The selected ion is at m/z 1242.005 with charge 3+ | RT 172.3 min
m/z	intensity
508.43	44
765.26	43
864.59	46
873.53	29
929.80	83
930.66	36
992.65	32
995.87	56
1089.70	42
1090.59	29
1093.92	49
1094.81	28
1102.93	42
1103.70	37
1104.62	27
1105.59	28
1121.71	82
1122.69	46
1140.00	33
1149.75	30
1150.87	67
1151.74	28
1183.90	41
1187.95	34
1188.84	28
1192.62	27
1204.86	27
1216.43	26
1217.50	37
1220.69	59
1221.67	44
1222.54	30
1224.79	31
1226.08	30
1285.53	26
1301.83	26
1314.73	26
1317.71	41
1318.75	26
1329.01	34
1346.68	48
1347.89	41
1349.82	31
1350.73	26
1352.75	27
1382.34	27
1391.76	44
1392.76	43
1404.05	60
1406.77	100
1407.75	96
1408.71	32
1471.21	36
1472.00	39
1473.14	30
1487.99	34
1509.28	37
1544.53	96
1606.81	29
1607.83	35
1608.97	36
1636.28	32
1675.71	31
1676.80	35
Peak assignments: 508.43 (y2), 864.59 (y5), 992.65 (y6), 1121.71 (y7), 1220.69 (y8), 1349.82 (y9), 1406.77 (y10), 1606.81 (y12), 1317.71 (y21(2+)), 1089.70 (b8), 1346.68 (b10), 1102.93 (b18(2+)), 1187.95 (b20(2+)), 1301.83 (b22(2+)), 929.80 (b15-18(2+)), 1090.59 (b8 M+1), 1122.69 (y7 M+1), 1221.67 (y8 M+1), 1350.73 (y9 M+1), 1407.75 (y10 M+1)
Match: (tmtpro)-AIAQSQSVQESLESLLQSIGEVEQNLEGK(tmtpro) via the M+1 peak
P(correct): 35%
Lower-ranked matches: (tmtpro)-AIAQSQ(deam)SVQESLESLLQSIGEVEQNLEGK(tmtpro) [15%]; (tmtpro)-AIAQ(deam)SQSVQESLESLLQSIGEVEQNLEGK(tmtpro) [15%]; (tmtpro)-AIAQSQSVQESLESLLQ(deam)SIGEVEQNLEGK(tmtpro) [5%]
Neutral mass: 3722.993 Da (M+1 peak)

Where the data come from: Species sampled: Homo sapiens. Recorded for this sample: strain: HEK293T; material: cultured cells; extract: AHA-labelled newly synthesized proteins, streptavidin enrichment. Protease used: trypsin. The spectra come from Orbitrap Fusion Lumos, and fragmentation was by CID. Fragment tolerance: 0.5 m/z.